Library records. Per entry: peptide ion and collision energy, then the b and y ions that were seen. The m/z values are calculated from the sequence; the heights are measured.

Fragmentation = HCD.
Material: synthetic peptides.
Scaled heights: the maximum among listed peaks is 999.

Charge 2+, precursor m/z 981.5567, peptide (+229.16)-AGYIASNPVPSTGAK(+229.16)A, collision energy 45
301.207 300 b_1
358.229 589 b_2
447.313 170 y_2
518.350 60 y_3
521.292 999 b_3
575.371 120 y_4
634.376 430 b_4
676.419 70 y_5
705.413 300 b_5
763.451 60 y_6
792.445 140 b_6
860.504 270 y_7
906.488 220 b_7
959.572 20 y_8
1003.541 20 b_8
1056.625 20 y_9

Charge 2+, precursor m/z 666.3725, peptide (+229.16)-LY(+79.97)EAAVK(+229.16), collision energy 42
343.254 350 b_1
376.276 999 y_1
475.344 310 y_2
546.381 190 y_3
586.284 130 b_2
617.418 190 y_4
715.327 210 b_3
746.461 70 y_5
786.364 250 b_4
857.401 290 b_5
956.469 120 b_6
989.491 60 y_6

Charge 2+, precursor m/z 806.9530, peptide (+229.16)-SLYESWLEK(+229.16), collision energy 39
317.202 999 b_1
376.276 899 y_1
430.286 629 b_2
505.318 420 y_2
593.350 280 b_3
618.402 290 y_3
722.392 360 b_4
804.482 140 y_4
809.424 290 b_5
891.514 200 y_5
995.504 130 b_6
1020.556 100 y_6
1108.588 80 b_7
1183.620 70 y_7
1237.630 50 b_8
1296.704 20 y_8

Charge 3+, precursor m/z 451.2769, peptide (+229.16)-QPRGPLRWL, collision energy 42
132.102 80 y_1
306.195 220 b_3^2+
318.181 50 y_2
334.706 250 b_4^2+
342.713 40 y_5^2+
358.229 999 b_1
383.232 80 b_5^2+
439.774 230 b_6^2+
449.275 110 y_7^2+
455.282 130 b_2
474.282 130 y_3
497.801 120 y_8^2+
517.825 20 b_7^2+
587.366 100 y_4
668.404 10 b_4
684.419 110 y_5
741.441 210 y_6
878.541 20 b_6

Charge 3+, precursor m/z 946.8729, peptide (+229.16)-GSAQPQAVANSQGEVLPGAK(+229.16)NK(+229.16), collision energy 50
287.192 70 b_1
374.224 250 b_2
376.276 50 y_1
445.261 430 b_3
490.319 60 y_2
536.848 20 y_6^2+
573.319 999 b_4
670.372 30 b_5
798.431 180 b_6
847.577 20 y_3
869.468 130 b_7
968.536 40 b_8
975.635 20 y_5
1039.573 10 b_9
1072.688 60 y_6

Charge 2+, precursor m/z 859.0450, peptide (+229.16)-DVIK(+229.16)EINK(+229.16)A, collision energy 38
345.197 480 b_1
444.266 390 b_2
447.313 220 y_2
522.329 70 b_5^2+
557.350 290 b_3
561.356 340 y_3
578.871 50 b_6^2+
580.874 170 y_6^2+
635.892 50 b_7^2+
637.416 180 y_7^2+
674.440 300 y_4
686.950 999 y_8^2+
803.482 330 y_5
814.521 420 b_8^2+
914.608 230 b_4
1043.650 440 b_5
1156.734 160 b_6
1160.740 230 y_6
1270.777 140 b_7
1273.824 130 y_7
1372.893 70 y_8

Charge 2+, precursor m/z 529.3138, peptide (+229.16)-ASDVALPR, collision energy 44
175.119 350 y_1
272.172 450 y_2
301.207 170 b_1
385.256 70 y_3
388.239 80 b_2
456.293 90 y_4
503.266 999 b_3
555.361 689 y_5
602.335 629 b_4
670.388 40 y_6
673.372 789 b_5
757.420 70 y_7
786.456 140 b_6

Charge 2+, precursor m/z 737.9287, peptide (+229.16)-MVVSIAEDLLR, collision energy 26
175.119 440 y_1
288.203 40 y_2
361.211 500 b_1
401.287 999 y_3
460.279 420 b_2
516.314 290 y_4
559.348 370 b_3
646.380 160 b_4
716.394 260 y_6
759.464 200 b_5
829.478 90 y_7
830.501 130 b_6
916.510 300 y_8
959.543 260 b_7
1015.578 370 y_9
1074.570 749 b_8
1114.647 360 y_10
1187.654 150 b_9
1300.738 150 b_10

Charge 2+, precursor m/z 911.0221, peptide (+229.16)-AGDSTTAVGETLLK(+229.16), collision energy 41
301.207 260 b_1
358.229 130 b_2
376.276 699 y_1
473.256 999 b_3
489.360 350 y_2
560.288 180 b_4
602.444 150 y_3
661.335 250 b_5
703.492 150 y_4
762.383 390 b_6
832.534 20 y_5
833.420 480 b_7
889.556 190 y_6
932.489 210 b_8
988.624 60 y_7
989.510 90 b_9
1059.661 50 y_8
1118.553 120 b_10
1219.600 60 b_11
1261.756 20 y_10
1332.684 30 b_12
1348.788 30 y_11